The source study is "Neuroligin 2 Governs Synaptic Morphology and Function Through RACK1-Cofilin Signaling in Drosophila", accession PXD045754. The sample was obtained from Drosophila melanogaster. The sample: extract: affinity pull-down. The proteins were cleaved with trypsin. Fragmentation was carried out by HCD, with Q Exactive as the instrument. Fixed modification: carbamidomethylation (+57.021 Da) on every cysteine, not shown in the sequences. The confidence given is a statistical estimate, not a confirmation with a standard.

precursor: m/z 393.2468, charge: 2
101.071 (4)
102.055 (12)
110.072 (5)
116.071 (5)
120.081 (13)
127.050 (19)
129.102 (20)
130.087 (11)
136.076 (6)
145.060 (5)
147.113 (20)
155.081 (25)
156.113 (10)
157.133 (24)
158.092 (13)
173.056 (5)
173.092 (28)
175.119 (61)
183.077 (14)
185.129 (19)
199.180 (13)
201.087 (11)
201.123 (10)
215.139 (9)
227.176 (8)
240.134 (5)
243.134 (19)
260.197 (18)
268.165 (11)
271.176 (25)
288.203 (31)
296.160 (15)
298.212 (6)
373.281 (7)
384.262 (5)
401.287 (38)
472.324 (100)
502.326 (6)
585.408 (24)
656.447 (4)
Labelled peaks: 175.119 = y1+ +R, 288.203 = y2+ +I, 401.287 = y3+ +L, 472.324 = y4+ +A, 585.408 = y5+ +I, 656.447 = y6+ +A, 201.087 = b2+ +EA, 158.092 = y1-NH3+, 271.176 = y2-NH3+, 384.262 = y3-NH3+, 183.077 = b2-H2O+, 296.160 = b3-H2O+, 102.055 = a1+, 173.092 = a2+, 157.133 = internal AI-CO, 185.129 = internal AI, 199.180 = internal LI-CO, 227.176 = internal LI, 298.212 = internal IAL
Best hit: EAIALIR
Match confidence: high
Other candidates: EAIAIIR (very low)
Matched intensity: 66%
Bond coverage: 6 of 6
Measured neutral mass: 784.479 Da